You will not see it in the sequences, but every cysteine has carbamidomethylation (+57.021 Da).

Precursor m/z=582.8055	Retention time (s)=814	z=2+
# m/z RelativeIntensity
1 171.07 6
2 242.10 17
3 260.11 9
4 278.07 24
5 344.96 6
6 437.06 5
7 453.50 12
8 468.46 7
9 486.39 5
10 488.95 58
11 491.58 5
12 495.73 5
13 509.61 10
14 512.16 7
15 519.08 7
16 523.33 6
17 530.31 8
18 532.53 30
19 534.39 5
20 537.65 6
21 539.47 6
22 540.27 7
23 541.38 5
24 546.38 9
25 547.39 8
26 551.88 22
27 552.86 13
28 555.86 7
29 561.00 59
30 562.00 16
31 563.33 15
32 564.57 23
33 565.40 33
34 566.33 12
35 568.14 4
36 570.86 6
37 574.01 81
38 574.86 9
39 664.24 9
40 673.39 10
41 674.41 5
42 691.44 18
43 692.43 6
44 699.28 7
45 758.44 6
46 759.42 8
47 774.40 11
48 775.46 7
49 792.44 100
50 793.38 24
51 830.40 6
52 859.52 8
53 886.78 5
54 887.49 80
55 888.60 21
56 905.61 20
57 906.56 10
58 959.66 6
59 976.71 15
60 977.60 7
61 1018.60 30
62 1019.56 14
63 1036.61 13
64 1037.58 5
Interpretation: TSAITQREMK
Certainty: 99%
Alternative assignments: none
Mods: none; Precursor mass error: -0.4 ppm; Cleavages seen: 9 of 9; Precursor neutral mass: 1163.596 Da; Stretches of unproven order: none
Fragment assignments: y2 278.07, y4 563.33, y5 691.44, y6 792.44, y7 905.61, y7^2 453.50, y8 976.71, y8^2 488.95, y9^2 532.53, b3 260.11, b7 758.44, b8 887.49, b9 1018.60, y4-NH3 546.38, y5-H2O 673.39, y6-H2O 774.40, y9-H2O^2 523.33, b2-H2O 171.07, b3-H2O 242.10, a8 859.52, precursor-H2O^2 574.01, y5+i 692.43, y6+i 793.38, b8+i 888.60, y7+i 906.56, y8+i 977.60, b9+i 1019.56

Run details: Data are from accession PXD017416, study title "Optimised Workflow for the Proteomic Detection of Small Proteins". Organism(s): Bacillus subtilis subsp. subtilis str. 168. Sample conditions: strain: 168 trp+; material: cells; extract: Lys-C digest; method: LTQ Orbitrap Elite, CID. Fragmentation | CID. MS2 resolution: low (0.5 m/z tolerance).